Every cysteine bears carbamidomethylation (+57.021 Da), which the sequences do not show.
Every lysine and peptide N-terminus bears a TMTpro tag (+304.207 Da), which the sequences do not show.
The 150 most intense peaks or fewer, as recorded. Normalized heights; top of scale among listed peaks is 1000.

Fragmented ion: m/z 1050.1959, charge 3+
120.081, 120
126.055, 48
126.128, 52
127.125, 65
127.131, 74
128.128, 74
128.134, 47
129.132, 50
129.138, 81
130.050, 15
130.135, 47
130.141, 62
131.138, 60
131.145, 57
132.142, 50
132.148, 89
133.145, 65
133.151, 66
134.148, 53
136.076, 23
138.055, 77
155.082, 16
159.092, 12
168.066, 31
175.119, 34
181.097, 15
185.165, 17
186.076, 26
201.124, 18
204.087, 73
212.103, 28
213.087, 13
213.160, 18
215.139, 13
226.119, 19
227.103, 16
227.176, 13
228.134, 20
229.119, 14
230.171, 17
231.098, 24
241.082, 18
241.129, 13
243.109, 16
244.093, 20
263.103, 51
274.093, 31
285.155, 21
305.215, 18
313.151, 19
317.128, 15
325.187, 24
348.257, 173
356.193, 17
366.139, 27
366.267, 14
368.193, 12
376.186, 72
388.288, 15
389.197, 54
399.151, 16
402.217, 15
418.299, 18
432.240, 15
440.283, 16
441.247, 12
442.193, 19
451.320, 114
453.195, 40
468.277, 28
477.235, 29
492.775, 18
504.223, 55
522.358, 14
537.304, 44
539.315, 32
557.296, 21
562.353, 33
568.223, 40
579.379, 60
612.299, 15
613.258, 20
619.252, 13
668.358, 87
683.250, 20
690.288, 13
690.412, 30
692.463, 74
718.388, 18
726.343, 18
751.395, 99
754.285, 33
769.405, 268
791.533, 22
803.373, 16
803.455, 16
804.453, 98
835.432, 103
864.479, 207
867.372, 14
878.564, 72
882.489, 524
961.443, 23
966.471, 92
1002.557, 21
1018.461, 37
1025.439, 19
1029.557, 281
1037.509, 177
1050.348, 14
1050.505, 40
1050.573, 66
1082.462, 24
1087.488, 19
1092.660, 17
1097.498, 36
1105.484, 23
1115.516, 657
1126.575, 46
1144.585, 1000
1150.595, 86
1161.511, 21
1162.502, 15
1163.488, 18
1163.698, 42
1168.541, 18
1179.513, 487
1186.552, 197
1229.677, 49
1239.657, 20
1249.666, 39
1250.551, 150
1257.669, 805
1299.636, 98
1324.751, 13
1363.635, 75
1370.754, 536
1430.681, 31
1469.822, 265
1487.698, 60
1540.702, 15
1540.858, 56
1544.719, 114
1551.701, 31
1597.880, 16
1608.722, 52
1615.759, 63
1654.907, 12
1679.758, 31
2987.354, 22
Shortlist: {"YAETLFDILVAGGMLAPGGTLADDM(ox)MR": "tentative, 60%", "YAETLFDILVAGGMLAPGGTLADDMM(ox)R": "tentative, 40%"}
Precursor neutral mass: 3147.566 Da
Fragment matches (top candidate): [(1144.585, "b_7"), (1257.669, "b_8"), (1115.516, "y_11-CH4SO"), (1370.754, "b_9"), (882.489, "b_5"), (1179.513, "y_11"), (1029.557, "b_6"), (769.405, "b_4"), (1469.822, "b_10"), (864.479, "b_5-H2O"), (1186.552, "y_12-CH4SO"), (1250.551, "y_12"), (120.081, "imm. F"), (1544.719, "y_16-CH4SO"), (751.395, "b_4-H2O"), (1299.636, "y_13-CH4SO"), (132.148, "reporter"), (668.358, "b_3"), (129.138, "reporter"), (1363.635, "y_13"), (127.131, "reporter"), (128.128, "reporter"), (376.186, "internal LFD"), (133.151, "reporter"), (133.145, "reporter"), (127.125, "reporter"), (1615.759, "y_17-CH4SO"), (130.141, "reporter"), (1487.698, "y_15-CH4SO"), (131.138, "reporter"), (131.145, "reporter"), (1540.858, "b_11"), (504.223, "y_9-H2O 2+"), (389.197, "y_3-CH4SO"), (134.148, "reporter"), (126.128, "reporter"), (1608.722, "y_16"), (263.103, "internal FD"), (129.132, "reporter"), (132.142, "reporter"), (1229.677, "a_8"), (130.135, "reporter"), (128.134, "reporter"), (1126.575, "b_7-H2O"), (453.195, "y_3"), (568.223, "y_4"), (1018.461, "y_10-CH4SO"), (175.119, "y_1"), (754.285, "y_6"), (539.315, "b_2"), (1679.758, "y_17"), (1430.681, "y_14-CH4SO"), (1551.701, "y_15"), (477.235, "internal TLFD"), (468.277, "b_1"), (212.103, "internal PGG"), (1082.462, "y_10"), (231.098, "internal ET"), (136.076, "imm. Y"), (961.443, "y_9-CH4SO"), (285.155, "internal VAGG"), (1161.511, "y_11-H2O"), (683.250, "y_5"), (228.134, "internal VAG"), (1239.657, "b_8-H2O"), (1025.439, "y_9"), (313.151, "internal PGGT"), (226.119, "internal APG"), (305.215, "tag ion"), (201.124, "internal DI-CO"), (213.160, "internal LV"), (185.165, "internal LV-CO"), (1597.880, "b_12"), (440.283, "a_1"), (803.373, "y_7-CH4SO"), (155.082, "internal PG"), (227.103, "y_3 2+"), (317.128, "internal AGGM"), (867.372, "y_7"), (229.119, "internal DI"), (619.252, "y_5-CH4SO"), (213.087, "internal ET-H2O"), (215.139, "internal TL"), (690.288, "y_6-CH4SO"), (227.176, "internal IL"), (1654.907, "b_13")]

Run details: Taxon: Rattus norvegicus. Digestion enzyme: trypsin. Instrument = Q Exactive HF.